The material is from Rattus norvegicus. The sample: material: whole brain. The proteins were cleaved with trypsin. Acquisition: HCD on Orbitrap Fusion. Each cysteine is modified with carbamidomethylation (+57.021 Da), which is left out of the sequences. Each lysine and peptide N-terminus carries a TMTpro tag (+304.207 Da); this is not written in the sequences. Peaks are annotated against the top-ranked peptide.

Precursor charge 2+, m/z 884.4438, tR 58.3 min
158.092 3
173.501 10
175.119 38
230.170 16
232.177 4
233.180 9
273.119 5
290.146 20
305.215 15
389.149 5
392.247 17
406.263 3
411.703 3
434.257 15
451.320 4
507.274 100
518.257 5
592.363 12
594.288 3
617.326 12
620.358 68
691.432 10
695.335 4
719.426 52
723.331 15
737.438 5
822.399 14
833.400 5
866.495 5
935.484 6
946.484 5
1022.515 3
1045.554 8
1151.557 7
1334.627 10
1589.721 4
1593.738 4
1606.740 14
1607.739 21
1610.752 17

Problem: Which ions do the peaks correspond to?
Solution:
  175.119 y(1)
  290.146 y(2)
  518.257 y(4)
  617.326 y(5)
  833.400 y(7)
  946.484 y(8)
  1045.554 y(9)
  1334.627 y(11)
  434.257 b(1)
  594.288 b(2)
  723.331 b(3)
  822.399 b(4)
  935.484 b(5)
  1022.515 b(6)
  1151.557 b(7)
  158.092 y(1)-NH3
  273.119 y(2)-NH3
  406.263 a(1)
  695.335 a(3)
  389.149 internal CEV
  305.215 intact tag

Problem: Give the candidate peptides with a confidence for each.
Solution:
1) ECEVLSEVVEDR, probability 99%